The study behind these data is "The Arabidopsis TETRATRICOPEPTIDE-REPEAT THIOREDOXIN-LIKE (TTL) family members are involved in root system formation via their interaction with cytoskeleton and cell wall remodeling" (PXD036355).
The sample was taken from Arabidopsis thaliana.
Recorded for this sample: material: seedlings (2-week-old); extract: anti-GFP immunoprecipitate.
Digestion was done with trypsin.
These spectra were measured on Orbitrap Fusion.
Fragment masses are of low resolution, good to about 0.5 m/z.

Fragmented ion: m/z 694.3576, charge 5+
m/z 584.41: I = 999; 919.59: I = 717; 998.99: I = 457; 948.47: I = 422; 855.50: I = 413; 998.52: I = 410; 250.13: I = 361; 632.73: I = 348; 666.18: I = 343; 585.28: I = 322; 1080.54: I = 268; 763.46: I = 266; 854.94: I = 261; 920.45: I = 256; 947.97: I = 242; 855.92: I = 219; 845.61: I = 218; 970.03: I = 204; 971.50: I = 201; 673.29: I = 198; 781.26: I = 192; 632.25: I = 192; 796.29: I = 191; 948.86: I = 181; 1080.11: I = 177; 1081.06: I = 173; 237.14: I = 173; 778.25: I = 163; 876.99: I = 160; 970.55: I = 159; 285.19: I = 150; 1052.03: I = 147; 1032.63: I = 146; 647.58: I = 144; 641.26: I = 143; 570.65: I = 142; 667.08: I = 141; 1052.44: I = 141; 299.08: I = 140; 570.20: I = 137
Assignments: y5 at 584.41 | b9 at 919.59 | y17^2 at 998.99 | y16^2 at 948.47 | y16^3 at 632.73 | y17^3 at 666.18 | y5 iso1 at 585.28 | y18^2 at 1080.54 | b7 at 763.46 | y14^2 at 854.94 | b9 iso1 at 920.45 | y7 at 796.29 | a3 at 285.19 | b10 at 1032.63
Rank 1: LKASTDFVGLNYYTSVFSNH(+57.02)LEKPDPSKPR
Conf.: doubtful, 15%
Not ruled out: LKASTDFVGLNYYTSVFSNHLEK(+57.02)PDPSKPR, doubtful, 15%; anything else, leaning, 70%
The fragments leave the site open.
Precursor neutral mass: 3466.752 Da